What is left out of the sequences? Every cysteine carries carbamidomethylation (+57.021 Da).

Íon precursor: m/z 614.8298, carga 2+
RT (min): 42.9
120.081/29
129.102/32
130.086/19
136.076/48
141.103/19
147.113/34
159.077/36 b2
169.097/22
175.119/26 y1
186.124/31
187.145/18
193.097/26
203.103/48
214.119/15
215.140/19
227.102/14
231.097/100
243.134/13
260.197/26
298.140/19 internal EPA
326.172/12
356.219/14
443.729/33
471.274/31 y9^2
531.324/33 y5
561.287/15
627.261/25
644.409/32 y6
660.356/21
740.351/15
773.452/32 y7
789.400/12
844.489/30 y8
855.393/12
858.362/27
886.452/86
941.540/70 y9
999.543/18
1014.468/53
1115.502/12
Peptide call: TGEPAEISVLGR
Match confidence: firm, 99%
Also possible: none
Modifications: none | Molecular formula: C52H89N15O19 | Monoisotopic mass: 1227.6459 Da | Precursor mass error: -0.7 ppm | Cleavages seen: 7 of 11 | Order not shown by the fragments: T1-G2, S8-G11
Probably co-isolated: TELPEVGEDIK/2 at m/z 615.32, with y1 147.113, b2 231.097, y2 260.197, y5 561.287, y6 660.356, y7 789.400, y8 886.452

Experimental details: Sample details: organism: Metallosphaera javensis; material: whole cells; treatment: none (host monoculture). The peptides come from proteins digested with trypsin. The mass spectrometer used was Orbitrap Exploris 480, with HCD as the fragmentation method.